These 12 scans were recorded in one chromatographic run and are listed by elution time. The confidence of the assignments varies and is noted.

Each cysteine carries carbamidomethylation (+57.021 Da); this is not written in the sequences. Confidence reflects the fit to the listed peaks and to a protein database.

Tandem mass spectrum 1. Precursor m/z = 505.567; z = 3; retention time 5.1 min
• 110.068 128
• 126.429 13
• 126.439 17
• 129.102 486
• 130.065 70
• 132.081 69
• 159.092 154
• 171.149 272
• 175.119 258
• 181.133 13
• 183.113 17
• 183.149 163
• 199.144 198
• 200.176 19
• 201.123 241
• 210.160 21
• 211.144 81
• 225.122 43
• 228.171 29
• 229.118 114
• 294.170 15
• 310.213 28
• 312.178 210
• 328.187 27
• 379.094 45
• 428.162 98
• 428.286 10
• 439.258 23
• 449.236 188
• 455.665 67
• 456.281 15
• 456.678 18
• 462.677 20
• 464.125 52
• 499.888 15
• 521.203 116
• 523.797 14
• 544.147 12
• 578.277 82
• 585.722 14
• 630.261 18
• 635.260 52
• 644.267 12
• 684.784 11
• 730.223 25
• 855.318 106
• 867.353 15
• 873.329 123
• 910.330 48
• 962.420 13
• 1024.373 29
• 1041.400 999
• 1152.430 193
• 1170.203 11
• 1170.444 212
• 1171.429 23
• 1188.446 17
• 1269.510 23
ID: unidentified
Measured neutral mass: 1513.679 Da

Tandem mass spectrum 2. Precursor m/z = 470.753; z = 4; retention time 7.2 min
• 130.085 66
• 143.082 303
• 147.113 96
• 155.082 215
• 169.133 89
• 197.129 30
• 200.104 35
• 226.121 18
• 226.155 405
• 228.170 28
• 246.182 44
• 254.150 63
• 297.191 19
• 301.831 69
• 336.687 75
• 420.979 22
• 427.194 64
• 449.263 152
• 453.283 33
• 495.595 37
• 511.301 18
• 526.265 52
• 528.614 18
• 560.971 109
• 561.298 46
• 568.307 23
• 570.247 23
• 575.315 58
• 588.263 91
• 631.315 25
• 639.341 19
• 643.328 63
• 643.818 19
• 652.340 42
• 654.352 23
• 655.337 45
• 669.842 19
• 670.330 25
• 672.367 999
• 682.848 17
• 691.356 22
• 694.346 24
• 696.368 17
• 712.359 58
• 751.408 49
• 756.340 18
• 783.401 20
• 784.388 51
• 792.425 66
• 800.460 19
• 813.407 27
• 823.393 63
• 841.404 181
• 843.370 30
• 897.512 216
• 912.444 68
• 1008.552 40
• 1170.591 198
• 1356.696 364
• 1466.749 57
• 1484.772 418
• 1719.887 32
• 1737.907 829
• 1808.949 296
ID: no peptide assigned
Measured neutral mass: 1878.983 Da

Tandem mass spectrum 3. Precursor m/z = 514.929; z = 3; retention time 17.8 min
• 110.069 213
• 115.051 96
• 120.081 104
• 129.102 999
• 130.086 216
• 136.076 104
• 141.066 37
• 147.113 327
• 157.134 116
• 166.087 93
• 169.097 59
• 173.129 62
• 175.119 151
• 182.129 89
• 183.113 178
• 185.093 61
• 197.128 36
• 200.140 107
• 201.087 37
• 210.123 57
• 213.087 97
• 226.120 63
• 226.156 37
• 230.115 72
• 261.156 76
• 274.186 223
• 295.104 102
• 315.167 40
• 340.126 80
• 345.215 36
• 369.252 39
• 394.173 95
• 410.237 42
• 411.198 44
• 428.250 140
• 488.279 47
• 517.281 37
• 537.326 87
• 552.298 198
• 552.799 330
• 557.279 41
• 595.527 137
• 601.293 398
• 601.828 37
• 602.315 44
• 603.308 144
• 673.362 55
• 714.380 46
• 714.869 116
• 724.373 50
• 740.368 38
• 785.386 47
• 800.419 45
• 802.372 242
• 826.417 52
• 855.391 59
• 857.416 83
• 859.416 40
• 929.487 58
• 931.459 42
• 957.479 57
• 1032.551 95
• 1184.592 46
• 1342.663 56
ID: not identified
Measured neutral mass: 1541.765 Da

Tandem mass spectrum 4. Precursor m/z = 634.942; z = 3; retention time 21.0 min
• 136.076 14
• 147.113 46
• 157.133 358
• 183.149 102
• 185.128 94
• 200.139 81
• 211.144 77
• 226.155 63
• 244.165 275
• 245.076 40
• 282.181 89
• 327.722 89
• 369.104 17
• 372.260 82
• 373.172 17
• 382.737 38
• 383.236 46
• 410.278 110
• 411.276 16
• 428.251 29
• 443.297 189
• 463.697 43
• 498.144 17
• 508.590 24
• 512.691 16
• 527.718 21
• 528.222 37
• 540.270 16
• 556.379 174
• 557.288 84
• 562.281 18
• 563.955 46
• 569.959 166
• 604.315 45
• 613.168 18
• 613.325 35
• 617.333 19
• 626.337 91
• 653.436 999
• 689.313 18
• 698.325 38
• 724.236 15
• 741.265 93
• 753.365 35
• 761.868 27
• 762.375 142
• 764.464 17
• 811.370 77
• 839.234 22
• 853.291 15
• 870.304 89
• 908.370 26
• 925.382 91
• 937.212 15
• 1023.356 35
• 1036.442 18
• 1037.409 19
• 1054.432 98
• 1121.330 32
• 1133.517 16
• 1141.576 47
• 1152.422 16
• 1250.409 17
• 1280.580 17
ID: unknown
Measured neutral mass: 1901.804 Da

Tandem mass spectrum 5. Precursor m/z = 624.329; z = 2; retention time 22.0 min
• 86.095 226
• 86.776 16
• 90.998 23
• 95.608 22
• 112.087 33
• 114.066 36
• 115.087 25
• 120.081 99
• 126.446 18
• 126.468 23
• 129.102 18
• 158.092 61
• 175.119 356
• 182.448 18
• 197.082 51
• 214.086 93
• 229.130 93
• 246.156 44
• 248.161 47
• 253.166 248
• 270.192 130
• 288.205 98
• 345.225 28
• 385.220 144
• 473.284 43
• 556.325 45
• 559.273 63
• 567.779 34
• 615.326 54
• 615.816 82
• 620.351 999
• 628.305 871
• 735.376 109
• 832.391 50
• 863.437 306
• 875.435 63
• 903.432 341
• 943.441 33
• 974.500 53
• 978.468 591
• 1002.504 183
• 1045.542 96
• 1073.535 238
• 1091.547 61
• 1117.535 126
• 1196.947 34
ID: unassigned
Measured neutral mass: 1246.643 Da

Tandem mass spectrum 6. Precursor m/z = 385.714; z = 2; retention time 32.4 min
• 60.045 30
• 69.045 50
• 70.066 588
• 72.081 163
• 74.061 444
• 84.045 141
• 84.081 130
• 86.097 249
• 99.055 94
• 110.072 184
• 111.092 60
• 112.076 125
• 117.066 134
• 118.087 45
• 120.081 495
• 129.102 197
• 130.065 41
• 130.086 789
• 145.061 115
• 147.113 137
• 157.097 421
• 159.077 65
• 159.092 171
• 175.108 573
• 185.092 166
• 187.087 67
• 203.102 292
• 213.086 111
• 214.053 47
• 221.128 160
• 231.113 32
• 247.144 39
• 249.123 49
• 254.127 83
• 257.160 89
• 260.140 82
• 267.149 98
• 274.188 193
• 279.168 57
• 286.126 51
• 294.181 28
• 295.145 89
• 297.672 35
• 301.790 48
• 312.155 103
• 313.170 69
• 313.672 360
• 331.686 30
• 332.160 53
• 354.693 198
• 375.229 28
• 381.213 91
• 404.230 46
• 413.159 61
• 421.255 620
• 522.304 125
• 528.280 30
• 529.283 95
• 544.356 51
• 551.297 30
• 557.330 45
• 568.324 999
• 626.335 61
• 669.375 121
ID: no peptide assigned
Measured neutral mass: 769.413 Da

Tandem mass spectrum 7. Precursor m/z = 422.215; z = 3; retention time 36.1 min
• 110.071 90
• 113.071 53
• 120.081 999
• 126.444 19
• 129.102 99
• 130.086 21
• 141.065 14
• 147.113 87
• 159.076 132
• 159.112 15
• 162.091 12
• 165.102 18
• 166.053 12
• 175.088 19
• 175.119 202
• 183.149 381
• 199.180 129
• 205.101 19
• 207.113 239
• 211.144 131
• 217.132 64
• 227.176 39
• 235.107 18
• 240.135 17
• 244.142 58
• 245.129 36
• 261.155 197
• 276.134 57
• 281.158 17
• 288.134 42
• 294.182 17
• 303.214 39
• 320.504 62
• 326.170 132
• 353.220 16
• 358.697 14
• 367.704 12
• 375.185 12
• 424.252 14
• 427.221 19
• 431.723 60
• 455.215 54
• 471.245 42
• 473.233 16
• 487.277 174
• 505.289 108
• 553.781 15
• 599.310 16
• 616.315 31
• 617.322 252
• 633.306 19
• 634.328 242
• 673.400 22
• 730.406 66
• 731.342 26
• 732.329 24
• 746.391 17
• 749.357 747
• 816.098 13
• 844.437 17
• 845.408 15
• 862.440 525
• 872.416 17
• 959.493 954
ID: unidentified
Measured neutral mass: 1263.623 Da

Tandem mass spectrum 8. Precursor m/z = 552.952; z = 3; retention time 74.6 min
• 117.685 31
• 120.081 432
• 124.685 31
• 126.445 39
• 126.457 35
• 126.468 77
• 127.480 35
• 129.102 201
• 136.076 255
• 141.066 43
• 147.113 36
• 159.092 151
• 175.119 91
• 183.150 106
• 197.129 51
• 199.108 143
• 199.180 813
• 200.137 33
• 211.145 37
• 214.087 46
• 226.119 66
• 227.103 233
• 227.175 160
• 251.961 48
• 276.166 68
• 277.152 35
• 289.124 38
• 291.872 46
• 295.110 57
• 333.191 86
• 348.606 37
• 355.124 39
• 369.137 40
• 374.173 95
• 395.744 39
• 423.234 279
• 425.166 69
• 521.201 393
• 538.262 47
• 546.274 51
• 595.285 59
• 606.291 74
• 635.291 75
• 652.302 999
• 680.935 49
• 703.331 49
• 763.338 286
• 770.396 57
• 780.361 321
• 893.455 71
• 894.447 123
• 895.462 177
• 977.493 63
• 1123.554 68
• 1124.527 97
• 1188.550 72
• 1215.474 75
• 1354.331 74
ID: not identified
Measured neutral mass: 1655.834 Da

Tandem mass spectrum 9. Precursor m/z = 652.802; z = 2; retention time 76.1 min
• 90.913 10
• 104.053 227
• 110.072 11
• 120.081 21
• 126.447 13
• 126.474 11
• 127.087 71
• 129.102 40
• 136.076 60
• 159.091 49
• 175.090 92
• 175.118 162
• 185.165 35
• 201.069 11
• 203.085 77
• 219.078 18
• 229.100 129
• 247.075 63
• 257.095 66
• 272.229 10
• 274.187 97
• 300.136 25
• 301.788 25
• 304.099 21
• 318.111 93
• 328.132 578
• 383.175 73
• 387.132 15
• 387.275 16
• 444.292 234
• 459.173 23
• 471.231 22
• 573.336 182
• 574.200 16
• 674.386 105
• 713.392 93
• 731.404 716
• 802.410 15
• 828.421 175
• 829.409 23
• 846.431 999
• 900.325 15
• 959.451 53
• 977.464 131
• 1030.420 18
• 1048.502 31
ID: unidentified
Measured neutral mass: 1303.589 Da

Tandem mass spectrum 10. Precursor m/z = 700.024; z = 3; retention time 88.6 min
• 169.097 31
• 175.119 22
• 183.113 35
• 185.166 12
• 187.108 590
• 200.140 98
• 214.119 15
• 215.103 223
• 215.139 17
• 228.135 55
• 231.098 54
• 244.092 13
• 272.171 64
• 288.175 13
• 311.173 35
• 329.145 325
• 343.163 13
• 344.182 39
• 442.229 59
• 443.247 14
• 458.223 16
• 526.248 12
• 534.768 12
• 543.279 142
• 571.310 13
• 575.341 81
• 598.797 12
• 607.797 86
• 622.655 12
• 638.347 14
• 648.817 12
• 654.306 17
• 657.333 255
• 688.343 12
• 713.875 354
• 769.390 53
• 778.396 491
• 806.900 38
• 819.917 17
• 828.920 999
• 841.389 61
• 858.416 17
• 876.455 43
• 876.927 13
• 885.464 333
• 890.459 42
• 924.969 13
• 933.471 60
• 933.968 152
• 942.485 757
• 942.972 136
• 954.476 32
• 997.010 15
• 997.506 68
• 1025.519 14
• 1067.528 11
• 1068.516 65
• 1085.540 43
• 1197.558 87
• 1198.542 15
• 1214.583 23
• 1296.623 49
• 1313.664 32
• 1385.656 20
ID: unidentified
Measured neutral mass: 2097.050 Da

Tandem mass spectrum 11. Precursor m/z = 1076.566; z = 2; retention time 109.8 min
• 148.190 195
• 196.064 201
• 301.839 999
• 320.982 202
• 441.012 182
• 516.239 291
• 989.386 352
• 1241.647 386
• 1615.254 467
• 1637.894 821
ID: not identified
Measured neutral mass: 2151.117 Da

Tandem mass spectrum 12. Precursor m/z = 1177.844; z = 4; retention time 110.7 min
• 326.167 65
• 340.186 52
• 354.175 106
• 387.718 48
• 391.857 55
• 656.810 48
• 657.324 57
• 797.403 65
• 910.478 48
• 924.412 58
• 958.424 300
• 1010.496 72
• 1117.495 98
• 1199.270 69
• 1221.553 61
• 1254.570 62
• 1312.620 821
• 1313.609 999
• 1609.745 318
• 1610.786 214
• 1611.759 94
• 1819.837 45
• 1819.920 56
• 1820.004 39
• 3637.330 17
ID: no confident match
Measured neutral mass: 4707.347 Da

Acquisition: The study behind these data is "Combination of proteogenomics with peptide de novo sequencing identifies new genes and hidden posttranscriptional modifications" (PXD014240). The sample is from Sordaria macrospora. Conditions of this sample: strain: R19027 (wild type); genotype: wild type; genome: PRJNA391581; material: mycelium; time: 7 days; medium: BMM liquid medium; method: trypsin digestion, pH 8. The proteins underwent trypsin digestion.